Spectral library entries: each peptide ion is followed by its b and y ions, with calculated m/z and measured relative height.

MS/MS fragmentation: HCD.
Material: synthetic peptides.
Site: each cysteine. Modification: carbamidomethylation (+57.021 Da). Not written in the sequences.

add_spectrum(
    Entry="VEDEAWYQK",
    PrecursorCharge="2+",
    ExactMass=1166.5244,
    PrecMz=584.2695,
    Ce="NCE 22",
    productMz=np.array([147.1128,229.1183,275.1714,344.1452,348.1792,412.7005,438.2347,470.2140,473.1878,534.7353,544.2249,624.3140,695.3511,730.3043,824.3937,893.3676,939.4207,1021.4261,1068.4633]),
    y=np.array([12,100,9,15,1,1,21,2,8,6,8,20,20,5,11,2,94,3,21]),
    ann=["y1","b2","y2","b3","y5++","y6++","y3","y7++","b4","y8++","b5","y4","y5","b6","y6","b7","y7","b8","y8"]
)

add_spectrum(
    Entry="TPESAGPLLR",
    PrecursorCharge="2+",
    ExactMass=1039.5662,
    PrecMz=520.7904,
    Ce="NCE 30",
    productMz=np.array([175.1190,199.1077,288.2030,328.1503,357.2189,415.1823,470.2665,498.3398,555.3613,626.3984,713.4304,842.4730,939.5258]),
    y=np.array([16,35,4,15,5,5,100,11,34,22,50,50,10]),
    ann=["y1","b2","y2","b3","y7++","b4","y9++","y4","y5","y6","y7","y8","y9"]
)

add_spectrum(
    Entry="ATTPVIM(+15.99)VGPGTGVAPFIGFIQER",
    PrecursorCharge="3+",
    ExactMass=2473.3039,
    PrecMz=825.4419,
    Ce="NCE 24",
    productMz=np.array([175.1190,432.2201,545.3042,553.8033,583.3450,589.3218,692.3726,730.3804,746.4014,749.3940,823.4385,829.4488,862.4781,886.4703,1009.5466,1106.5994,1177.6365,1198.6136,1297.6820,1368.7191]),
    y=np.array([21,3,10,83,14,28,10,4,18,49,8,10,15,4,9,100,21,12,5,25]),
    ann=["y1","y3","y4","y9++","b6","y10++","y5","b7","y14++","y6","y16++","b8","y7","b9","y8","y9","y10","b13","b14","b15"]
)

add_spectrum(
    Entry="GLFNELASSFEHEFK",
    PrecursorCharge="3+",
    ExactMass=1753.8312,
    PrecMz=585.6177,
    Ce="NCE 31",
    productMz=np.array([147.1128,171.1128,294.1812,318.1812,418.7005,462.2165,505.7325,541.2511,560.2827,561.2667,597.7931,662.3144,689.3253,719.3359,792.8701,836.3937,923.4258,1010.4578,1081.4949,1194.5790,1195.5630]),
    y=np.array([22,52,28,11,7,13,34,53,28,11,40,34,15,71,100,16,40,70,85,27,17]),
    ann=["y1","b2","y2","b3","y6++","y7++","y8++","y9++","y4","b5","y10++","y11++","y5","y12++","y13++","y6","y7","y8","y9","y10","b11"]
)

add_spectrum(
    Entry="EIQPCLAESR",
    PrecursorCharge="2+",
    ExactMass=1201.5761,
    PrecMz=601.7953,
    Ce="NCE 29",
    productMz=np.array([175.1190,243.1339,262.1510,368.1763,371.1925,391.1936,416.7027,462.2307,480.7320,575.3148,735.3454,832.3982,960.4567]),
    y=np.array([2,4,7,2,5,6,21,11,1,6,6,100,9]),
    ann=["y1","b2","y2","y6++","b3","y3","y7++","y4","y8++","y5","y6","y7","y8"]
)

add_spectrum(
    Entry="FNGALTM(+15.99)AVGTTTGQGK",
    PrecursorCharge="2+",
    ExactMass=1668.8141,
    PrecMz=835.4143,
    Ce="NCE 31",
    productMz=np.array([147.1128,204.1343,262.1186,319.1401,332.1928,389.2143,390.1772,490.2620,503.2613,584.2874,591.3097,692.3574,749.3788,751.3444,822.3815,848.4472,919.4843,1066.5198,1167.5674,1280.6515,1351.6886,1408.7101]),
    y=np.array([3,19,14,31,2,19,20,17,3,2,16,12,100,3,3,38,44,35,57,26,3,3]),
    ann=["y1","y2","b2","b3","y3","y4","b4","y5","b5","y12++","y6","y7","y8","b7","b8","y9","y10","y11","y12","y13","y14","y15"]
)

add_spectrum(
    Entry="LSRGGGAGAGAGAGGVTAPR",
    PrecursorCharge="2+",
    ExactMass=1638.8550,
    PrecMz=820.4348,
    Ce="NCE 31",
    productMz=np.array([175.1190,272.1717,343.2088,357.2245,649.3340,656.3475,720.3767,727.3846,785.4265,855.4431,913.4850,984.5221,1041.5436,1097.5447,1169.6022,1196.6130,1226.6237,1283.6451,1297.6608,1368.6979]),
    y=np.array([36,52,20,50,17,15,19,15,37,20,66,32,53,20,29,35,14,100,15,81]),
    ann=["y1","y2","y3","b3","b17++","b8","y18++","b9","y9","b11","y11","y12","y13","b15","y15","b16","y16","y17","b17","b18"]
)

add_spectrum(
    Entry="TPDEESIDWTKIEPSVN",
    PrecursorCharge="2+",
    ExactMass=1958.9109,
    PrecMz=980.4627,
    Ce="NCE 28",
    productMz=np.array([133.0608,199.1077,232.1292,314.1347,319.1612,416.2140,443.1772,545.2566,572.2198,658.3406,659.2519,708.3381,772.3359,772.8594,786.4356,821.3857,864.9018,887.3629,914.4360,929.9389,1174.4899,1188.5895,1301.6736,1302.5848,1388.7056,1415.6689,1517.7482,1544.7115,1646.7908,1728.7963,1761.8177]),
    y=np.array([10,7,14,13,3,100,18,13,24,7,12,3,11,9,11,8,10,16,18,6,6,27,7,6,14,13,5,41,2,2,2]),
    ann=["y1","b2","y2","b3","y3","y4","b4","y5","b5","y6","b6","b12++","b7","b13++","y7","b14++","b15++","b8","b16++","y16++","b10","y10","y11","b11","y12","b12","y13","b13","y14","b15","y15"]
)

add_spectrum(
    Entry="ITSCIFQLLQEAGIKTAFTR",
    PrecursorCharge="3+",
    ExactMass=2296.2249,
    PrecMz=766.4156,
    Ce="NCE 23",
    productMz=np.array([175.1190,215.1390,447.2638,462.2017,482.7823,547.3036,575.2858,595.3198,611.3329,667.8750,722.3542,724.4170,788.4463,850.4128,861.9805,918.5225,963.4968,998.5378,1011.5400,1042.0538,1092.5778]),
    y=np.array([2,39,4,11,4,8,15,3,18,19,4,22,31,3,100,34,7,32,12,100,22]),
    ann=["y1","b2","y8++","b4","y9++","y10++","b5","y5","y11++","y12++","b6","y13++","y14++","b7","y15++","y16++","b8","y17++","b18++","y18++","y19++"]
)

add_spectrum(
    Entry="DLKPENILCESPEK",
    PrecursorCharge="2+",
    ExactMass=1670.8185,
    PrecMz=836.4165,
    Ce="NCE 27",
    productMz=np.array([147.1128,229.1183,276.1554,357.2133,373.2082,460.2402,583.3086,589.2828,658.3135,697.3515,722.3610,749.3134,778.9031,810.4356,862.3975,923.5197,975.4816,1083.5503,1089.5245,1212.5929,1218.5671,1299.6249,1315.6199,1443.7148,1525.7203]),
    y=np.array([2,2,1,5,9,8,2,3,15,1,35,7,24,3,8,2,2,1,4,3,3,4,100,1,1]),
    ann=["y1","b2","y2","b3","y3","y4","b5","y5","y11++","b6","y12++","y6","y13++","b7","y7","b8","y8","b9","y9","b10","y10","b11","y11","y12","b13"]
)

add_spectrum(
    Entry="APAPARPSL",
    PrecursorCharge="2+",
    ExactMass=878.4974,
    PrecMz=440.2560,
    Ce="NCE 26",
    productMz=np.array([132.1019,169.0972,240.1343,316.1867,320.6925,337.1870,356.2110,374.7086,404.7374,408.2242,472.2878,543.3250,564.3253,640.3777,711.4148,748.4100,808.4676]),
    y=np.array([1,44,21,1,34,1,6,1,43,1,1,6,1,100,49,1,6]),
    ann=["y1","b2","b3","y3","y6++","b4","y7++","b8++","y8++","b5","y4","y5","b6","y6","y7","b8","y8"]
)

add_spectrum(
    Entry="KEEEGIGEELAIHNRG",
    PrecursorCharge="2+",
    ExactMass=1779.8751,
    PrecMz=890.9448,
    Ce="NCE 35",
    productMz=np.array([258.1448,346.1833,387.1874,483.2422,573.2515,596.3263,667.3634,686.3356,718.3568,780.4475,872.3996,909.4901,1038.5327,1095.5542,1208.6382,1265.6597,1394.7023]),
    y=np.array([9,18,17,44,12,24,29,12,9,31,15,29,14,100,17,38,16]),
    ann=["b2","y3","b3","y4","b5","y5","y6","b6","b13++","y7","b8","y8","y9","y10","y11","y12","y13"]
)